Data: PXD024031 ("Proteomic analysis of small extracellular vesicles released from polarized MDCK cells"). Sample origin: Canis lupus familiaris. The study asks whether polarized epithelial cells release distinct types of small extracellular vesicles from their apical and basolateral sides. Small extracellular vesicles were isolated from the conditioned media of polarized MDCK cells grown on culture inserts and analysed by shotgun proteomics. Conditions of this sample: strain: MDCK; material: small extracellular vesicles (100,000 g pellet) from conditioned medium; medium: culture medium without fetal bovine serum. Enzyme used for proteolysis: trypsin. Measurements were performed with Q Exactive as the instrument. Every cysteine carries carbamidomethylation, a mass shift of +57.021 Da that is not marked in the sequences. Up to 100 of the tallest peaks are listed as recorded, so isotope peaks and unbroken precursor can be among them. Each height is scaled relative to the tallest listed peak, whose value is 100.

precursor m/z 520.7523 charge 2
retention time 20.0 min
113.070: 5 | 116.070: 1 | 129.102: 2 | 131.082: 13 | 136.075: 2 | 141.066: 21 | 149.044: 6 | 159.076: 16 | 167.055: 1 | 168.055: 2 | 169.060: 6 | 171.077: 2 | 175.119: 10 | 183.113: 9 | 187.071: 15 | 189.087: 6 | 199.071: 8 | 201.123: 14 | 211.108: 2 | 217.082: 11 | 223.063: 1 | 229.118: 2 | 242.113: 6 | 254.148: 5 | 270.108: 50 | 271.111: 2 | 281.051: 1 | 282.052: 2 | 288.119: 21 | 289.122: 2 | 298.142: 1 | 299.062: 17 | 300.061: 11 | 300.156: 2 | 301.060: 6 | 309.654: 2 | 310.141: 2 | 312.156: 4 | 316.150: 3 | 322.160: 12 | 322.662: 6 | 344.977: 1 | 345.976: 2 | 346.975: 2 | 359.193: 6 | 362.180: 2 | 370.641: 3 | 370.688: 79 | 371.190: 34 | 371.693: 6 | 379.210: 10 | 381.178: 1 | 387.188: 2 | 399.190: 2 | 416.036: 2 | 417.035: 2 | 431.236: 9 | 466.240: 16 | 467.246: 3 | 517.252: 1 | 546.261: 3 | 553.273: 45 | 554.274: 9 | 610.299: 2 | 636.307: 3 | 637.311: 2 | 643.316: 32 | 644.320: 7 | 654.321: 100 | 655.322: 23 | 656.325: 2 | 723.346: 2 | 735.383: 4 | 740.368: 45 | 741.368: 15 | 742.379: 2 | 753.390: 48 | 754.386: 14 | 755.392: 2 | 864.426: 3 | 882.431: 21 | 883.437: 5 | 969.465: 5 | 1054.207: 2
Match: ASEVTSSGFR
ID confidence: 0.99
Matched intensity: 57% | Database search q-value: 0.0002 | Protein match: von Willebrand factor A domain-containing protein 1 (VWA1, A0A8C0Q2Y6) | Position in protein: 220-229 | Organism: Canis lupus | Observed mass: 1039.490 Da | Stretches of unproven order: G8-F9
Assigned peaks: a2+ (131.082), b2-H2O+ (141.066), b2+ (159.076), int. TS-H2O (171.077), y1+ (175.119), int. VT-H2O (183.113), int. TS (189.087), int. SE-H2O (199.071), int. VT (201.123), int. EV-H2O (211.108), int. SE (217.082), int. EV (229.118), b3-H2O+ (270.108), b3-H2O+ iso1 (271.111), b3+ (288.119), b3+ iso1 (289.122), int. SEV-H2O (298.142), int. SEV (316.150), a4+ (359.193), y3-NH3+ (362.180), y3+ (379.210), b4+ (387.188), y4+ (466.240), y4+ iso1 (467.246), y5+ (553.273), y5+ iso1 (554.274), y6-H2O+ (636.307), y6-H2O+ iso1 (637.311), y6+ (654.321), y6+ iso1 (655.322), y6+ iso2 (656.325), y7-H2O+ (735.383), y7+ (753.390), y8-H2O+ (864.426), y8+ (882.431), y8+ iso1 (883.437), y9+ (969.465)
Apparently also in the isolation window: EGIPPDQQR (2+, m/z 520.26): b2+ (187.071), b3+ (300.156), y3+ (431.236), y4+ (546.261), y5+ (643.316), y6+ (740.368)